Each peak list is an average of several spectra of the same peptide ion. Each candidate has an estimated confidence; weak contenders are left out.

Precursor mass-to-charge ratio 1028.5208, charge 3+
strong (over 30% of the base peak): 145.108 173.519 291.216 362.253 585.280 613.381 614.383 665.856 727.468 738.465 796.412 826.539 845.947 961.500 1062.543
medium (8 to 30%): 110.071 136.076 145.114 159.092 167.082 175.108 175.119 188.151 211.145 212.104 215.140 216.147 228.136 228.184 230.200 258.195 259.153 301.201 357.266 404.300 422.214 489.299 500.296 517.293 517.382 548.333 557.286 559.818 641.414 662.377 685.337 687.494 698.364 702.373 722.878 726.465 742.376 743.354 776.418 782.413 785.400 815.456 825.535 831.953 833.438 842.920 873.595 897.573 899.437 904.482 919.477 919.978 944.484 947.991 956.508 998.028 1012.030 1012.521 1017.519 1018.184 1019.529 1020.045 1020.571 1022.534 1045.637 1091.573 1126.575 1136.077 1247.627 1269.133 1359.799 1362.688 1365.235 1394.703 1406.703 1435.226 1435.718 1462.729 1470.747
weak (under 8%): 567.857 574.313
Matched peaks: H immonium = 110.071; cleaved tag = 145.108; W immonium = 159.092; y1 = 291.216; y2 = 362.253; y3 = 548.333; y4 = 662.377; y5 = 776.418; y6 = 833.438; y7 = 904.482; b8 = 961.500; y23(2+) = 1362.688
Sequence: [+144.1021]-SGAFGHLFRPDNFIFGQSGAGNNWAK[+144.1021]
Chance of being right: 0.90
Chemical formula: C136[13C]6H203N39[15N]2O37
Share of listed intensity explained: 18%

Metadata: The sample is from Plasmodium falciparum. The peptide ions were fragmented by HCD.